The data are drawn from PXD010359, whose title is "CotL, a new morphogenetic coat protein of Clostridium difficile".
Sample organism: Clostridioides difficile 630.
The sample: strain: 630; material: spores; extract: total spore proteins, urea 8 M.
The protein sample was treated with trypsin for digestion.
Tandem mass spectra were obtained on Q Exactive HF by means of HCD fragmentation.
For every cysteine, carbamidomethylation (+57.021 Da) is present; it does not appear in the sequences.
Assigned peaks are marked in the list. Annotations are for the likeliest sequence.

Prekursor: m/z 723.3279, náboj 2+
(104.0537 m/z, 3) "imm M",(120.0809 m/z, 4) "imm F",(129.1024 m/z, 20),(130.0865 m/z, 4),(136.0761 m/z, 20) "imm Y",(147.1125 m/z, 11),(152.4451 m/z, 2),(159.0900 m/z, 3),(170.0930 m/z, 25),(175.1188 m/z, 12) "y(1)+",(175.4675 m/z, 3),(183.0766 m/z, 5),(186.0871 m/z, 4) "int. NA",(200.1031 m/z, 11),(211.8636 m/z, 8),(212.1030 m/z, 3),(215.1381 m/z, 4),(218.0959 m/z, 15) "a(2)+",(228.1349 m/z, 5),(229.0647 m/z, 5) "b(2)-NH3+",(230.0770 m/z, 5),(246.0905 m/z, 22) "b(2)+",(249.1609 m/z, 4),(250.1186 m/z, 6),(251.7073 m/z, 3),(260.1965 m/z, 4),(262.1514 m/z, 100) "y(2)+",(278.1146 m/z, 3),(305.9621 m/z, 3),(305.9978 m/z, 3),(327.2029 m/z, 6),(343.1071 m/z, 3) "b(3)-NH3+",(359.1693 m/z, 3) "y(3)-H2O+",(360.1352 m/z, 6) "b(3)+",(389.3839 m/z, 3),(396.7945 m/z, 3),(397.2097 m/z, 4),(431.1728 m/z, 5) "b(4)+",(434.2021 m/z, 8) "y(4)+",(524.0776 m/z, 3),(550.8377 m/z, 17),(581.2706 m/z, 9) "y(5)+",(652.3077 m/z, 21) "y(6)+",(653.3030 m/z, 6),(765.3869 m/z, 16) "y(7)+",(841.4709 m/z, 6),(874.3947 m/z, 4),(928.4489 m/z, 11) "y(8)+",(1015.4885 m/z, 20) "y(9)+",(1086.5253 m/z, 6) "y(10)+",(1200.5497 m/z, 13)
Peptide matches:
- NMNASYIAFGN(+0.98)SR: 0.99
Molecular formula: C61H92N18O21S
Calculated monoisotopic mass: 1444.6405 Da
Error: +0.5 ppm
Intensity explained: 60%
Bonds covered: 10 of 12
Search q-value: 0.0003
From protein: Carbon-nitrogen hydrolase (CD630_04870, Q188T2)
Location: 211-223
Residues the ladder does not order: N1-M2, G10-N11